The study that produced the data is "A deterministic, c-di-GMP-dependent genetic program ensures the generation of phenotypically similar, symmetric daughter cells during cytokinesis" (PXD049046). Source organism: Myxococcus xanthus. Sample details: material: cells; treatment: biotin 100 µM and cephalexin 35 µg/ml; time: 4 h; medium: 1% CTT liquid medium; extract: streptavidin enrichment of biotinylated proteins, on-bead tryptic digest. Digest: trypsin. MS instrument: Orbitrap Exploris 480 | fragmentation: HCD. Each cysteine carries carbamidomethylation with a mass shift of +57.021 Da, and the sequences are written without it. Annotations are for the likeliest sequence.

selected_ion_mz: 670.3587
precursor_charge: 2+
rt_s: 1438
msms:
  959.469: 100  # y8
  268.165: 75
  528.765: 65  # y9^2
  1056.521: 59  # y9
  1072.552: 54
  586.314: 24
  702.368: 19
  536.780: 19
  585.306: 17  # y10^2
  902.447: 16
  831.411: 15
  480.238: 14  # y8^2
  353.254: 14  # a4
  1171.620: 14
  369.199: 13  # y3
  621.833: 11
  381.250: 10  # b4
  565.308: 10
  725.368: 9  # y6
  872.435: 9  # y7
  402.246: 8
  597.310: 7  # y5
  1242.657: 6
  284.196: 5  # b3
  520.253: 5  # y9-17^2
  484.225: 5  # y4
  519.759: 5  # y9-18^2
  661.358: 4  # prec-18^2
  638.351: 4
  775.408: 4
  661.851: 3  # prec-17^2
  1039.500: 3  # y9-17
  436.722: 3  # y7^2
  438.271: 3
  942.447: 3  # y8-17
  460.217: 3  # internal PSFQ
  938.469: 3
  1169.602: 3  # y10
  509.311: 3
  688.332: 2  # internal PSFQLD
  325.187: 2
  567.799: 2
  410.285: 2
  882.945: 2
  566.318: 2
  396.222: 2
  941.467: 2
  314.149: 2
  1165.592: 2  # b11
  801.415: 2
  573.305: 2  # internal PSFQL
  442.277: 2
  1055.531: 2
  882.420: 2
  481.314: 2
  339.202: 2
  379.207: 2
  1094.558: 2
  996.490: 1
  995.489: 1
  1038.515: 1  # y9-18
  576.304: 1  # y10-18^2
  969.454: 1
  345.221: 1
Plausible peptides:
- VALPSFQLDGHR	99%
Modified residues: none; Molecular formula: C60H94N18O17; Monoisotopic mass: 1338.7044 Da; Cleavages seen: 9 of 11; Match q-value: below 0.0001